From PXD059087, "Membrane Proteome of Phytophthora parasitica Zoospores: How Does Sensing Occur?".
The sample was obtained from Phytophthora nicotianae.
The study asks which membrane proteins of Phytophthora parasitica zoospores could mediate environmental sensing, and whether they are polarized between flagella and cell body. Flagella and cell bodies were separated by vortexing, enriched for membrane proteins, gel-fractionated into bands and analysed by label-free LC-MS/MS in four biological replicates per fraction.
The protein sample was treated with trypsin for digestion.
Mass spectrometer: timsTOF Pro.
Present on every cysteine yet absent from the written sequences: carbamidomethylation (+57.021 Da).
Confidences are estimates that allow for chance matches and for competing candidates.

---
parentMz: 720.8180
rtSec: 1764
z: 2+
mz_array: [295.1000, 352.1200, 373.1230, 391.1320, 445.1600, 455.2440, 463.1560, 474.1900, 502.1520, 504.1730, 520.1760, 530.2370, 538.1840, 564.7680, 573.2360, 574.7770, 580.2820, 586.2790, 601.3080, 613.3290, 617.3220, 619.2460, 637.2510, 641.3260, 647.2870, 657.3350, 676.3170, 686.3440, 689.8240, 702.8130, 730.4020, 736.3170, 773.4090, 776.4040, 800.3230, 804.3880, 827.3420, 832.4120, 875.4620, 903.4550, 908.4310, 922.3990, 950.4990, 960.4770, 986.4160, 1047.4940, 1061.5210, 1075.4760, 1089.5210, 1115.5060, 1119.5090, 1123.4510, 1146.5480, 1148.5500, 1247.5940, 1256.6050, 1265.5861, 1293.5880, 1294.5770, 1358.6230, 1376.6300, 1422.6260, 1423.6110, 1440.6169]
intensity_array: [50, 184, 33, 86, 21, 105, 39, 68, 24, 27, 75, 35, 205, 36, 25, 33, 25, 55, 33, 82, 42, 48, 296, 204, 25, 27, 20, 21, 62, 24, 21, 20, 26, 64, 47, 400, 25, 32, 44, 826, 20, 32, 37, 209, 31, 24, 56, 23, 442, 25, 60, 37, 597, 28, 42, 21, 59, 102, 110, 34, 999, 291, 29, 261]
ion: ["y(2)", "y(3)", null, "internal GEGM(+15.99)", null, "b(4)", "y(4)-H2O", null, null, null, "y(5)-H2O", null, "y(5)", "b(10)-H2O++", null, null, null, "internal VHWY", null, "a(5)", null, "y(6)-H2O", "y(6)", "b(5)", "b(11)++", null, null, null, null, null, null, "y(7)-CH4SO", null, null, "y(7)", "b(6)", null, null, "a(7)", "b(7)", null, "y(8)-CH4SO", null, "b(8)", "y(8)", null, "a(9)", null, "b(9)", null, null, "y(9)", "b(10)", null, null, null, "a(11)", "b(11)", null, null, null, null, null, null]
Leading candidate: AFVHWYVGEGM(+15.99)E
Match confidence: 99%
Modified residues: oxidation on M11 | Theoretical neutral mass: 1439.6180 Da | Precursor error: +2.4 ppm | Termini: one end was not made by the enzyme